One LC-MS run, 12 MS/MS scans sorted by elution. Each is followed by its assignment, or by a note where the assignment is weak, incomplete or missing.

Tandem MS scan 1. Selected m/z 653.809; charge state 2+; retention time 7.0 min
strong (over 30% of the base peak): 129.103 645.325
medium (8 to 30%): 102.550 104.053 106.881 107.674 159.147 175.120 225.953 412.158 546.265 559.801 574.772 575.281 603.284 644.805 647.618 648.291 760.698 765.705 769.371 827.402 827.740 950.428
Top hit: unassigned

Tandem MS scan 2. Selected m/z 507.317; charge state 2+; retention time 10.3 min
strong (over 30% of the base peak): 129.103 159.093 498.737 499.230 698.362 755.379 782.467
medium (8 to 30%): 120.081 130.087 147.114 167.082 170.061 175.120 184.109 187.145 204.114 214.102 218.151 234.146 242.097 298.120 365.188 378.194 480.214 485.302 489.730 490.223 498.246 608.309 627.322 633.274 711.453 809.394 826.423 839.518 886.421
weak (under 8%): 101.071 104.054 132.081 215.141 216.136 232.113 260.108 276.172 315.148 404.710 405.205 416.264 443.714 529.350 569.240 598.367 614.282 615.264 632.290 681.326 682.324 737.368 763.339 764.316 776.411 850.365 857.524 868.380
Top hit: TINRLIQR, 0.65
Marked peaks:
Imm-Q 101.071
y1 175.120
a2 187.145
b2 215.141
y3 416.264
y4 529.350
b5 598.367
b6 711.453
y6-NH3 782.467
b7 839.518
Another precursor seems to contribute: QMFKDMSK, charge 2, m/z 507.74; its peaks: y1 147.114, y2 234.146, b2 260.108, y3 365.188, y4 480.214, y5 608.309, y6 755.379, y7 886.421

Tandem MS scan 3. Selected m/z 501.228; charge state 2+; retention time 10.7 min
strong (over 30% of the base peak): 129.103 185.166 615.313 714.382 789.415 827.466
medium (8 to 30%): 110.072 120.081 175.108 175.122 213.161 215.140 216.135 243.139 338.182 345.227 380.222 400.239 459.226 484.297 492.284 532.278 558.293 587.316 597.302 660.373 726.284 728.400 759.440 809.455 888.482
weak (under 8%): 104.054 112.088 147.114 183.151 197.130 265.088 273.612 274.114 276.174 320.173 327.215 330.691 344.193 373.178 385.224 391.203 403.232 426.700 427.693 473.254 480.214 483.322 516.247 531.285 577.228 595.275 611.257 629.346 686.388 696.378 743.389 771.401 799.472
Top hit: no confident match

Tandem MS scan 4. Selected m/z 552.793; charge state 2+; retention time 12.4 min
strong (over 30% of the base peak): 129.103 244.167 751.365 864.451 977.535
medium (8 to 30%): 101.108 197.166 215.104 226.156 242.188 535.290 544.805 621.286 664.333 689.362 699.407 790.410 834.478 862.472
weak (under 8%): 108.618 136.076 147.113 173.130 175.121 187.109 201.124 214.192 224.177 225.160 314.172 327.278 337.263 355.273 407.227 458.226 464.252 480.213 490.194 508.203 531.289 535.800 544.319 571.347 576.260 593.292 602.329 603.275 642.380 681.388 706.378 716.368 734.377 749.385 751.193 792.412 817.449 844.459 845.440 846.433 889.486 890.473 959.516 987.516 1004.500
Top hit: no reliable match
A peptide near this m/z would explain some peaks: KLLSEAGYPK, charge 2, m/z 553.32; its peaks: y1 147.113, b2 242.188, y2 244.167, b3 355.273, y3 407.227, y4 464.252, y5 535.290, b5 571.347, b6 642.380, y6 664.333, b7 699.407, y7 751.365, b8 862.472, y8 864.451, b9 959.516, y9 977.535

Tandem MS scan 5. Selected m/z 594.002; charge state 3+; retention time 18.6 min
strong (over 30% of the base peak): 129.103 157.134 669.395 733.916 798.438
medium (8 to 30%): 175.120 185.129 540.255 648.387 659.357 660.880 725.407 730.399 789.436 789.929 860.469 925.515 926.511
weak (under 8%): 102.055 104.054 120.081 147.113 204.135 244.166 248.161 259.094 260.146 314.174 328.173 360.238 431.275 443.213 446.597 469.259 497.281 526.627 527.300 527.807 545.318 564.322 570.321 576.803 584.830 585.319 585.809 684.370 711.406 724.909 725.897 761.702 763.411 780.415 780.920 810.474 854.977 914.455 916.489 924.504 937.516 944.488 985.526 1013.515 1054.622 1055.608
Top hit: unassigned

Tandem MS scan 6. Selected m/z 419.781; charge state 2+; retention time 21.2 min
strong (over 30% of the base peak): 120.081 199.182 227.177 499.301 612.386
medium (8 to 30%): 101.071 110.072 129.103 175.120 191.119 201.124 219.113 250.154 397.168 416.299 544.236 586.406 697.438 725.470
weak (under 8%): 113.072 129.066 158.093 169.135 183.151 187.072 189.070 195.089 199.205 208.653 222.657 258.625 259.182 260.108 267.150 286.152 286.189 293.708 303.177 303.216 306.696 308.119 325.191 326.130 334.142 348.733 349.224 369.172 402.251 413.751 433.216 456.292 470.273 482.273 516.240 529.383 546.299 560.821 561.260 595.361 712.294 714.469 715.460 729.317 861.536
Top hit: LLLPVQR, 0.95
Marked peaks:
Imm-Q 101.071
y1-NH3 158.093
y1 175.120
a2 199.182
b2 227.177
y4²⁺ 250.154
y2-NH3 286.152
y2 303.177
y5²⁺ 306.696
PVQ internal 325.191
y3 402.251
y4-NH3 482.273
y4 499.301
y5-NH3 595.361
y5 612.386
y6 725.470
Another precursor seems to contribute: HGMAFQGLLKR, charge 3, m/z 419.90; its peaks: b2 195.089, y2 303.216, b3 326.130, b4 397.168, y3 416.299, y4 529.383, b5 544.236, y5 586.406, y6 714.469, b7 729.317, y7 861.536

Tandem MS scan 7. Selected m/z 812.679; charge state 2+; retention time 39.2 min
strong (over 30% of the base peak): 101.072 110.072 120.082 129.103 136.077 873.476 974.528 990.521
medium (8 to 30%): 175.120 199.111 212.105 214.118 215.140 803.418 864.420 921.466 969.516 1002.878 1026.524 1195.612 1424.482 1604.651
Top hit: no reliable match

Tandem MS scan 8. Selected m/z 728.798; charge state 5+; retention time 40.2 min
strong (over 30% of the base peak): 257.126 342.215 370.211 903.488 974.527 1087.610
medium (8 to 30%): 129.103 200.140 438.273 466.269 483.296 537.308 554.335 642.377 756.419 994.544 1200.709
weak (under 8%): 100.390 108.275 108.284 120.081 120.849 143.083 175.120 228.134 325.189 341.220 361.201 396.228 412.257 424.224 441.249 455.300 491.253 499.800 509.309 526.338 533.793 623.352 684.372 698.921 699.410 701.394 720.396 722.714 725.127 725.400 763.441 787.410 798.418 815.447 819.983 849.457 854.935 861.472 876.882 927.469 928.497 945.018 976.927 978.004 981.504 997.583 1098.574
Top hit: not identified
A peptide near this m/z would explain some peaks: AANILAFNPALWR, charge 2, m/z 728.91; its peaks: b2 143.083, y1 175.120, b3 257.126, y2 361.201, b4 370.211, b5 483.296, b7 701.394, y6 756.419, b8 815.447, y7 903.488, y8 974.527, y9 1087.610

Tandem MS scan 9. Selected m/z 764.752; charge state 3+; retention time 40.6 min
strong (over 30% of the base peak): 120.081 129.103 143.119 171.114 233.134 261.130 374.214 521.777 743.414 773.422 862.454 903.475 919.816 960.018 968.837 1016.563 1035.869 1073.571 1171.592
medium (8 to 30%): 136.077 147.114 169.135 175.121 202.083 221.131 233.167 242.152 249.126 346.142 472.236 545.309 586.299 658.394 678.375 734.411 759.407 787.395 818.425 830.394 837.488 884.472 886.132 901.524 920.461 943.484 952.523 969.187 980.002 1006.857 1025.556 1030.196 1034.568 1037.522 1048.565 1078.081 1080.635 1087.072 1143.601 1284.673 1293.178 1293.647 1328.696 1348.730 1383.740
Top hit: M(ox)IIIGERINGMFKDIGEALR, 0.90
Marked peaks:
Imm-F 120.081
y1 175.121
a2 233.134
b2 261.130
b3 374.214
y5 545.309
y6 658.394
prec-CH4SO³⁺ 743.414
y7 773.422
y8 901.524
y16²⁺ 903.475
y17²⁺ 960.018
y18²⁺ 1016.563
Another precursor seems to contribute: RGDAAEMVLVELVK, charge 2, m/z 765.43; its peaks: y1 147.114, b8 830.394, b11 1171.592, b12 1284.673, b13 1383.740

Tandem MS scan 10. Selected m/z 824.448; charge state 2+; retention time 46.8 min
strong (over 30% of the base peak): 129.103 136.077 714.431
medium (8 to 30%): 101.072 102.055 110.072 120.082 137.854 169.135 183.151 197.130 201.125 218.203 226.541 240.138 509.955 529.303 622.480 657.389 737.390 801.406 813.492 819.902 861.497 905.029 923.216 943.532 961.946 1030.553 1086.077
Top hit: none found

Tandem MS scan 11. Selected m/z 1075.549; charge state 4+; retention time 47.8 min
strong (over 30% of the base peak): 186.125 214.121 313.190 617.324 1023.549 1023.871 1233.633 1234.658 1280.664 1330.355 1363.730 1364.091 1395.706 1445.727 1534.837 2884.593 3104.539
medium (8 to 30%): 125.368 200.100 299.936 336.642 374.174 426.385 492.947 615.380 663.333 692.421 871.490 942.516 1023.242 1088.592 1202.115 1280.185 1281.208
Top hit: no confident match

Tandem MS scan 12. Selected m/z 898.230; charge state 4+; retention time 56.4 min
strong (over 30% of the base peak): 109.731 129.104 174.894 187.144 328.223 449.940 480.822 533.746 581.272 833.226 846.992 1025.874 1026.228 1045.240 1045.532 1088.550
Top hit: no confident match

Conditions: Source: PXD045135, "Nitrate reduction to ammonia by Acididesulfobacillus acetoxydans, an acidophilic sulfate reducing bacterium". Material from Acididesulfobacillus acetoxydans was analysed. The sample: strain: DSM 29876; material: cells; medium: anoxic basal medium with glycerol and yeast extract; time: mid-exponential phase; treatment: sulfate as electron acceptor (20 mM sulfate). The protein sample was treated with trypsin for digestion. Which instrument and fragmentation? Orbitrap Exploris 480 and HCD.